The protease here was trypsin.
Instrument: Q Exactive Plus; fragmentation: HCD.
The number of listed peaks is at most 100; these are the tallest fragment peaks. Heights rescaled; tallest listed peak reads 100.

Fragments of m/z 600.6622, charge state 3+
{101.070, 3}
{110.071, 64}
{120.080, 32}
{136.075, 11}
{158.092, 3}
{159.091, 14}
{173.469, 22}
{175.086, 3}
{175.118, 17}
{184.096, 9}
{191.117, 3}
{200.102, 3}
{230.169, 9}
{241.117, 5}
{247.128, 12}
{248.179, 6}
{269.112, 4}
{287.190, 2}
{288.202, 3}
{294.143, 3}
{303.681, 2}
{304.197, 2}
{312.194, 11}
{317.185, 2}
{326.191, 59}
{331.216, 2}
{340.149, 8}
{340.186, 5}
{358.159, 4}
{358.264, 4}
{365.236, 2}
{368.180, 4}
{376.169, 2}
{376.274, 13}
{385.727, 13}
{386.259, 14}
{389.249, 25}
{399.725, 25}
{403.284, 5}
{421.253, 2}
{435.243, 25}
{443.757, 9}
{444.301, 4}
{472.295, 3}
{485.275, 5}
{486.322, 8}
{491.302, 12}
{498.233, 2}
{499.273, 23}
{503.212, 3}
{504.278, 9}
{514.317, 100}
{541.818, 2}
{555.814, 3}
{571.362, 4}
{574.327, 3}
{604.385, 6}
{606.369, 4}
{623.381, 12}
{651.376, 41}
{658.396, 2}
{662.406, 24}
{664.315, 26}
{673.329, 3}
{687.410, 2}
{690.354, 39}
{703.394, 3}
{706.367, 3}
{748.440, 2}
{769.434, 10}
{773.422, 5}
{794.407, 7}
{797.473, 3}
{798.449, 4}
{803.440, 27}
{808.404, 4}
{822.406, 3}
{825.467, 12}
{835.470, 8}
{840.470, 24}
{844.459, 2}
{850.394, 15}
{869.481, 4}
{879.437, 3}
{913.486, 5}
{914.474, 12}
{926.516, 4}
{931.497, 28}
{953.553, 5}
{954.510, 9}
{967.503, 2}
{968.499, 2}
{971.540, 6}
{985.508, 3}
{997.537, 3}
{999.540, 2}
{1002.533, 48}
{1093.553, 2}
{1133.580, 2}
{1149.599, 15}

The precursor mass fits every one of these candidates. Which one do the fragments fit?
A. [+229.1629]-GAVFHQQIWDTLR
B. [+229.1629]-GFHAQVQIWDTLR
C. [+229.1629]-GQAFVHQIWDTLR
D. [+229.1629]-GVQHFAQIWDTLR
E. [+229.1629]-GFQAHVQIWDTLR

D, [+229.1629]-GVQHFAQIWDTLR.

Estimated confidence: 99%
Peak assignments: 175.118 (y1 +R), 288.202 (y2 +L), 389.249 (y3 +T), 504.278 (y4 +D), 690.354 (y5 +W), 803.440 (y6 +I), 931.497 (y7 +Q), 1002.533 (y8 +A), 1149.599 (y9 +F), 287.190 (b1 +[+229.1629]-G), 386.259 (b2 +V), 514.317 (b3 +Q), 651.376 (b4 +H), 326.191 (b4 2+), 798.449 (b5 +F), 399.725 (b5 2+), 869.481 (b6 +A), 435.243 (b6 2+), 997.537 (b7 +Q), 499.273 (b7 2+), 555.814 (b8 2+ +I), 706.367 (b10 2+ +WD), 158.092 (y1-NH3), 673.329 (y5-NH3), 913.486 (y7-H2O), 914.474 (y7-NH3), 985.508 (y8-NH3), 317.185 (b4-H2O 2+), 358.264 (a2), 486.322 (a3), 623.381 (a4), 200.102 (internal AQ), 101.070 (imm Q), 110.071 (imm H), 120.080 (imm F), 159.091 (imm W), 230.169 (intact tag)